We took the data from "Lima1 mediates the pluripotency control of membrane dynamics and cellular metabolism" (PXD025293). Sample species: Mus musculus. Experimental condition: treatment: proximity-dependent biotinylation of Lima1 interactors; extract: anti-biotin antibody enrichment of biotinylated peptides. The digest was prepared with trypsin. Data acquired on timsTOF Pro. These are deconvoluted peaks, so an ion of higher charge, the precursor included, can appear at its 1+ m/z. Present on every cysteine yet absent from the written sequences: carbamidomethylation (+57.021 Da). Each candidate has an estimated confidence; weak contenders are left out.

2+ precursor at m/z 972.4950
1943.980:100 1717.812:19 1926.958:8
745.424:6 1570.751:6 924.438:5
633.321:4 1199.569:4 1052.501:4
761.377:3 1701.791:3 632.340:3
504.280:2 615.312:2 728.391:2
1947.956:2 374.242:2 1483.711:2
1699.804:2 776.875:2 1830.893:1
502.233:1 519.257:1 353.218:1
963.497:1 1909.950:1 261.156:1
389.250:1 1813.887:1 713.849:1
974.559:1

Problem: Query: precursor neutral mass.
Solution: First m/z − 1.00728, then × 2: 1942.975 Da.

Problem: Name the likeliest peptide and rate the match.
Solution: IIFSGNLFQYQEDNKK - near certain, 99%

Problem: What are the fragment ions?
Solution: 389.250 (y3), 504.280 (y4), 633.321 (y5), 761.377 (y6), 924.438 (y7), 1052.501 (y8), 1199.569 (y9), 713.849 (y11++), 1483.711 (y12), 1570.751 (y13), 1717.812 (y14), 1830.893 (y15), 374.242 (b3), 632.340 (b6), 745.424 (b7), 776.875 (y13-H2O++), 1699.804 (y14-H2O), 1813.887 (y15-NH3), 615.312 (b6-NH3), 728.391 (b7-NH3), 963.497 (p-H2O++), 1943.980 (p)

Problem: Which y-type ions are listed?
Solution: y3, y4, y5, y6, y7, y8, y9, y11, y12, y13, y14 and y15.

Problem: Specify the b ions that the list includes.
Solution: b3, b6 and b7.